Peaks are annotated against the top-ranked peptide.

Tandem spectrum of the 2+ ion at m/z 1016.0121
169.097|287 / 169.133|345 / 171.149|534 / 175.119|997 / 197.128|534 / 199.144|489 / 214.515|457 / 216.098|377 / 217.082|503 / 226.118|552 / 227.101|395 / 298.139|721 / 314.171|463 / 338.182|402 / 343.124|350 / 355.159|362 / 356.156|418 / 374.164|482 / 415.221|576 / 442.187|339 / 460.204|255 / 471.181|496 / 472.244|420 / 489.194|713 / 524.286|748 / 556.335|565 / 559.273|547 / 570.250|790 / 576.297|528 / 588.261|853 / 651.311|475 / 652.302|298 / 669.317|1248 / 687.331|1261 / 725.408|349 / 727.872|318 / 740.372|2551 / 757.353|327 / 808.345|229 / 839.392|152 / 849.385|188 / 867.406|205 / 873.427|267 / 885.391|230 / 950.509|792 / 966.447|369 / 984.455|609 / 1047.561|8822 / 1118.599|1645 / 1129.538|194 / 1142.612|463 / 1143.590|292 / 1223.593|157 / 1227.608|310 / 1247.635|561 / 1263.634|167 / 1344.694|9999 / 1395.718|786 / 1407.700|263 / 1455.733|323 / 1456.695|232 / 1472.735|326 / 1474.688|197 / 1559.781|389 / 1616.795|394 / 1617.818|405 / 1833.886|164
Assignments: internal AP at 169.097, a2 at 171.149, y1 at 175.119, b2 at 199.144, internal SQ at 216.098, internal DT at 217.082, internal QP at 226.118, internal PE at 227.101, internal PEA at 298.139, b3 at 314.171, y2 at 338.182, internal QPE at 355.159, internal TGSQ at 374.164, b4 at 415.221, b5 at 472.244, y9(2+) at 524.286, b6 at 559.273, b7-18 at 669.317, b7 at 687.331, y13-18(2+) at 727.872, y6 at 740.372, y8 at 950.509, b10-18 at 966.447, b10 at 984.455, y9 at 1047.561, y10 at 1118.599, y11 at 1247.635, y12 at 1344.694, y13-17 at 1455.733, y14 at 1559.781, y15 at 1616.795
Best candidate: VVDTGSQPEAPPLPAAYYR
Posterior probability: 99%
Modified residues: none | Chemical formula: C92H139N23O29 | Bond coverage: 13 of 18 | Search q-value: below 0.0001 | Taxon: Mus musculus | Stretches of unproven order: P12-L13, P14-Y17

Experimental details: The analysed material came from Mus musculus. Nuclear extracts from 50 million cells, sonication and Benzonase digestion, overnight GFP-trap magnetic agarose immunoprecipitation, five washes. Experimental condition: material: nuclear extract; extract: GFP-trap immunoprecipitate. Enzyme used for proteolysis: trypsin. Run on Q Exactive HF-X, fragmented with HCD.